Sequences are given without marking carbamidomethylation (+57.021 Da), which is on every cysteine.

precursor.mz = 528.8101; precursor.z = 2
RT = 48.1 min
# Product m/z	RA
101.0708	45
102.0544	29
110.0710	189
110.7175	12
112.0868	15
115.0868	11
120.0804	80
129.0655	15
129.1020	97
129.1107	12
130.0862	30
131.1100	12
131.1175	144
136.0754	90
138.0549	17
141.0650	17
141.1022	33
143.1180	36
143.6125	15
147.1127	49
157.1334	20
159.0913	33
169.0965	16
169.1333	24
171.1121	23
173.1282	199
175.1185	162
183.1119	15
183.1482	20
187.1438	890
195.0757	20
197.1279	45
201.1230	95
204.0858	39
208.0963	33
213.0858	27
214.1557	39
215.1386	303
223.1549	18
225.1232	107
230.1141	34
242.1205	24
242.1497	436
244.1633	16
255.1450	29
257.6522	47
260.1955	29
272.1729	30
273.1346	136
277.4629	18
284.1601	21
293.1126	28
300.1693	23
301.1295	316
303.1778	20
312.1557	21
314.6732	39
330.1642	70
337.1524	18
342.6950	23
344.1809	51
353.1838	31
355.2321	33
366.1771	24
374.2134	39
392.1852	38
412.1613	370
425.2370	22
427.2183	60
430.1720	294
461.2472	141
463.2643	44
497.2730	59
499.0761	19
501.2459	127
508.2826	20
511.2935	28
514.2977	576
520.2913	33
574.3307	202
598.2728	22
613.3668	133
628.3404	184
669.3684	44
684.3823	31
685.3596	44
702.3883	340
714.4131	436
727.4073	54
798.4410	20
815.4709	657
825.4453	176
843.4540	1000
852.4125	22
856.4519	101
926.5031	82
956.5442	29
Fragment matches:
| m/z | ion |
|---|---|
| 815.47 | y7 |
| 242.15 | b2 |
| 702.39 | y6 |
| 574.33 | y5 |
| 175.12 | y1 |
| 461.25 | y4 |
| 225.12 | b2-NH3 |
| 926.50 | y8-NH3 |
| 101.07 | immonium Q |
| 463.26 | y8-H2O^2 |
| 685.36 | y6-NH3 |
| 214.16 | a2 |
| 374.21 | y3 |
| 355.23 | b3 |
| 684.38 | y6-H2O |
| 342.70 | y6-H2O^2 |
| 798.44 | y7-NH3 |
| 303.18 | y2 |
| 112.09 | immonium R-NH3 |
Assignment: LQIQLSAQR (0.99)
Mods: none
Formula: C45H81N15O14
Calculated mass: 1055.6087 Da
Error: -2.9 ppm
Intensity explained: 25%
Bonds covered: 7 of 8
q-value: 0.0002
Protein: Protein LRATD2 (LRATD2, Q96KN1)
Taxon: Homo sapiens
Order not fixed by the main ion series: L1-Q2
Probably mixed in: TLETVPLER/2 at m/z 529.30, with b2 215.14, b3 344.18, y4 514.30, y5 613.37, y6 714.41, y7 843.45, y8 956.54

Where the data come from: The specimen is from Homo sapiens. Conditions of this sample: material: retinal pigment epithelium, organelle-enriched fraction; clinical group: early AMD (Minnesota Grading System stage 2). The proteins underwent trypsin digestion. Instrument = Orbitrap Fusion Lumos.